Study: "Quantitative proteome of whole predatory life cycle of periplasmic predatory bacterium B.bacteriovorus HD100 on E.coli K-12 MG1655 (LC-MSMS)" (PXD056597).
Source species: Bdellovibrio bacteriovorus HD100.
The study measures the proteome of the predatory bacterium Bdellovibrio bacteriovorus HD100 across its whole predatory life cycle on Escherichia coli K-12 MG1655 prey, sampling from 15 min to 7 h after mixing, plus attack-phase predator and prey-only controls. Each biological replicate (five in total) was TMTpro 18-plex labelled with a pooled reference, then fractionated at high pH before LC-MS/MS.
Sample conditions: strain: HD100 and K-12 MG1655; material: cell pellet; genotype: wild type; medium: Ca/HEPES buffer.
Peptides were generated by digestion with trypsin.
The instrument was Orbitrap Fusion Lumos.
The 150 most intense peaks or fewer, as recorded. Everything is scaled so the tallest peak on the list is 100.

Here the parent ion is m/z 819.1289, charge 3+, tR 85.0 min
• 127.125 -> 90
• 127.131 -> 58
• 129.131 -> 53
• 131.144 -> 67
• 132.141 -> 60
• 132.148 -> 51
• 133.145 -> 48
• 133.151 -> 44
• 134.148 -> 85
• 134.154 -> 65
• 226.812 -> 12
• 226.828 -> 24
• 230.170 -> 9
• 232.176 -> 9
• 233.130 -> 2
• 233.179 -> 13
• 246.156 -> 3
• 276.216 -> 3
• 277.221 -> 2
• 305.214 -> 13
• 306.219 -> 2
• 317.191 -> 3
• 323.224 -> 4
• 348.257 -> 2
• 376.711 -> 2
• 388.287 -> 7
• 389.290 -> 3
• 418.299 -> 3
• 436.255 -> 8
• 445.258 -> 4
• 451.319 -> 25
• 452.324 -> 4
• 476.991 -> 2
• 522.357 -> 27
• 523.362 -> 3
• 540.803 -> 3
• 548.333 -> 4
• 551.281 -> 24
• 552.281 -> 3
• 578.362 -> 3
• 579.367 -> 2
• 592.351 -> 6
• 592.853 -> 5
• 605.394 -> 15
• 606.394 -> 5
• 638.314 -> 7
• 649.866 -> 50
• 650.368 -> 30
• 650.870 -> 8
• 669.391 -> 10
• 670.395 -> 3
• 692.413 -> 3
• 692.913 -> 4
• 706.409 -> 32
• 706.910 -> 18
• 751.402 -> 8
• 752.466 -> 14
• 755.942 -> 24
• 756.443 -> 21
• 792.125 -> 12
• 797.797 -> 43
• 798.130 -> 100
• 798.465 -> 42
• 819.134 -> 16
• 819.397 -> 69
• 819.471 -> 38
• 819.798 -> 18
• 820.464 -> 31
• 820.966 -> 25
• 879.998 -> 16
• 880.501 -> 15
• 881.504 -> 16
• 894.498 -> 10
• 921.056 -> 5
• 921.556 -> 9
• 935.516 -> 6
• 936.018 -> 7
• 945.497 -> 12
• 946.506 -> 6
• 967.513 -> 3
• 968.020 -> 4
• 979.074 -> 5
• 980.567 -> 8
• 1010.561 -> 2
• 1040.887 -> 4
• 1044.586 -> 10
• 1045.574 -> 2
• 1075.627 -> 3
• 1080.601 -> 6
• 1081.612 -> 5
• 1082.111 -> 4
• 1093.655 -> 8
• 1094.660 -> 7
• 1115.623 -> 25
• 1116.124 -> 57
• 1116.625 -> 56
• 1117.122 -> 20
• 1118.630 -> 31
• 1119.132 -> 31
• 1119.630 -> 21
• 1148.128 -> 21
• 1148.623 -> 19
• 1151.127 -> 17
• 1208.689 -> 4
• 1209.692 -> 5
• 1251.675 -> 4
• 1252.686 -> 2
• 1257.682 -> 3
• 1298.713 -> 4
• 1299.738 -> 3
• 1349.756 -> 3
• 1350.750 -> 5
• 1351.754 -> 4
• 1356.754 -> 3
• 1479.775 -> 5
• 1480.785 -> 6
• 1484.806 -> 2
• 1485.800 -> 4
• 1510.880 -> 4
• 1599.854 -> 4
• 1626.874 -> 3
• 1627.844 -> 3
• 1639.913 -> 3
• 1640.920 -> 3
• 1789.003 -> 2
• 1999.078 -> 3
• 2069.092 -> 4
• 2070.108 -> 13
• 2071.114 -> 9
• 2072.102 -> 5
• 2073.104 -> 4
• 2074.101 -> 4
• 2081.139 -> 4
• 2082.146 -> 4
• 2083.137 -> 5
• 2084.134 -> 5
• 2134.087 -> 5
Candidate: [TMTpro]-MDSLK[TMTpro]DLVEFM[Oxidation]AK[TMTpro]
Certainty: confident
Modifications: a TMTpro tag on the N-terminus, a TMTpro tag on K5, oxidation on M11 and a TMTpro tag on K13
Chemical formula: C91[13C]21H186N18[15N]6O31S2
Monoisotopic mass: 2454.3684 Da
Mass error: -1.4 ppm
Share of listed intensity explained: 62%
Taxon: Bdellovibrio bacteriovorus
Precursor neutral mass: 2454.365 Da
Peak assignments:
  798.130 precursor-CH4SO+++ isotope
  127.125 reporter
  134.148 reporter
  131.144 reporter
  134.154 reporter
  132.141 reporter
  127.131 reporter
  129.131 reporter
  132.148 reporter
  649.866 b6++
  133.145 reporter
  133.151 reporter
  797.797 precursor-CH4SO+++
  798.465 precursor-CH4SO+++ 2nd isotope
  819.471 precursor+++ isotope
  706.409 b7++
  650.368 b6++ isotope
  522.357 y2
  451.319 y1
  755.942 b8++
  551.281 b2
  756.443 b8++ isotope
  706.910 b7++ isotope
  819.134 precursor+++
  881.504 y5-CH4SO
  605.394 y3-CH4SO
  752.466 y4-CH4SO
  305.214 tag ion
  945.497 y5
  669.391 y3
  436.255 b1
  1093.655 y7-CH4SO
  751.402 b4
  980.567 y6-CH4SO
  650.870 b6++ 2nd isotope
  1094.660 y7-CH4SO isotope
  638.314 b3
  592.351 b5++
  946.506 y5 isotope
  592.853 b5++ isotope
  606.394 y3-CH4SO isotope
  1209.692 y8-CH4SO isotope
  1298.713 b6
  968.020 b11++ isotope
  452.324 y1 isotope
  1510.880 b8
  1208.689 y8-CH4SO
  1639.913 b9
  523.362 y2 isotope
  967.513 b11++
  552.281 b2 isotope
  670.395 y3 isotope
  1640.920 b9 isotope
  306.219 tag ion isotope
  1010.561 y12++